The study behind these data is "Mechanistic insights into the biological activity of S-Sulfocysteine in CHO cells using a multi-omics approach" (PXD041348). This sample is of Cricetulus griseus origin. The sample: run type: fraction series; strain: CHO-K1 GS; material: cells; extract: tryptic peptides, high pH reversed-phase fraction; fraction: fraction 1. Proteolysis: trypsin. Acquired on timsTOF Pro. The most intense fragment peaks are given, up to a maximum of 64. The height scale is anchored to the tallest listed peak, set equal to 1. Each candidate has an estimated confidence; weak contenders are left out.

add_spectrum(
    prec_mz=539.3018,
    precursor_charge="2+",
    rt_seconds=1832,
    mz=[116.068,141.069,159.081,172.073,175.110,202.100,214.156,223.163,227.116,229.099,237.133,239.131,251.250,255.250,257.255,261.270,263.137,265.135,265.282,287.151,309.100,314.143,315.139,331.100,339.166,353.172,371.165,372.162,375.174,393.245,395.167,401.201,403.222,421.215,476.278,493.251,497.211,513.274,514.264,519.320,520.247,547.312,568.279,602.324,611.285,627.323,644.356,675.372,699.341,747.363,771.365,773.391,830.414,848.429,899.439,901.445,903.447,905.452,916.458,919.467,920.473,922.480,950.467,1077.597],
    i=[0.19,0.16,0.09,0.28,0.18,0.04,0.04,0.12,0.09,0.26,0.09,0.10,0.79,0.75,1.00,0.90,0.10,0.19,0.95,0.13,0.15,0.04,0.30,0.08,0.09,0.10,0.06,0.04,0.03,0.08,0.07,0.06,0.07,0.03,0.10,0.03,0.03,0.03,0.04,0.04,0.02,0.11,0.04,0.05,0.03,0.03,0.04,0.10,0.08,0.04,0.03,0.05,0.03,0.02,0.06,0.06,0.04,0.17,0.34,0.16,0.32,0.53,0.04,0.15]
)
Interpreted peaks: 602.324 is y5, 476.278 is b2 +(tmtpro)-GN, 547.312 is b3 +A, 675.372 is b4 +Q, 513.274 is y4-18, 514.264 is y4-17, 699.341 is y6-17, 519.320 is a3, 1077.597 is p
Sequences that fit:
1. (tmtpro)-GNAQIDR, 0.85
Mods: a TMTpro tag on the N-terminus
Theoretical neutral mass: 1076.5899 Da
Precursor mass error: -0.8 ppm
Matched intensity: 7%
Measured neutral mass: 1076.589 Da
Order taken from the database: G1-N2, I5-R7